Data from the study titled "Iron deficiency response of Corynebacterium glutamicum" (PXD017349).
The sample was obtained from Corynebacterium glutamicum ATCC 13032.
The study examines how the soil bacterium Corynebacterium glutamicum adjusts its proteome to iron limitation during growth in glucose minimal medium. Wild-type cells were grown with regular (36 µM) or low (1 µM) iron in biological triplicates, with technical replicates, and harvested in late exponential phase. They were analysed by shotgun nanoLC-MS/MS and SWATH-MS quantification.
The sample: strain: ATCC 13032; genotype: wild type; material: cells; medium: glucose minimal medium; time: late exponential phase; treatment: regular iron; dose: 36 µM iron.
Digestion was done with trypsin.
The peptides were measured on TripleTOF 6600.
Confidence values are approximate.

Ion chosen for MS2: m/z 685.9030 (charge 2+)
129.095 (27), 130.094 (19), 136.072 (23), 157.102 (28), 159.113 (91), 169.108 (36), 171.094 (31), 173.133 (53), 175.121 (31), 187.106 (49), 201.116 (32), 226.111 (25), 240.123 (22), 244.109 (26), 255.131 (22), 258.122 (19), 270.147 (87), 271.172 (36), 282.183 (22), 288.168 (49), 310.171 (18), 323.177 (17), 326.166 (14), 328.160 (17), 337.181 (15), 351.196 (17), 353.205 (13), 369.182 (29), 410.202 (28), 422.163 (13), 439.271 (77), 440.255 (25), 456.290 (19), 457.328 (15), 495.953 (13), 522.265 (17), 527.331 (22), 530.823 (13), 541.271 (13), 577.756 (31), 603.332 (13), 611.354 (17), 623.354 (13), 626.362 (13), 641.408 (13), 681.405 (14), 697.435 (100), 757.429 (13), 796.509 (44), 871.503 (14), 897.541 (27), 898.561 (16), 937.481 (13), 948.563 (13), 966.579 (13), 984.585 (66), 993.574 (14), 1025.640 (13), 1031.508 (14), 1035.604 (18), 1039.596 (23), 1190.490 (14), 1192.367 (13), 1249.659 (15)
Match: SVTVSTVGLAPAIR
Probability: 0.99
Calculated mass: 1369.7929 Da
Precursor mass error: -1.1 ppm
Matched intensity: 41%
Backbone bonds with an ion: 8 of 13
Species: Corynebacterium glutamicum
Residues the ladder does not order: S1-V2, T3-V4, G8-L9, P11-I13
Ion assignments:
a2+ 159.113
y1+ 175.121
b2+ 187.106
b3-H2O+ 270.147
y2-NH3+ 271.172
internal LAP 282.183
y4-NH3+ 439.271
y4+ 456.290
y5+ 527.331
y7+ 697.435
y8+ 796.509
y9+ 897.541
y10-H2O+ 966.579
y10+ 984.585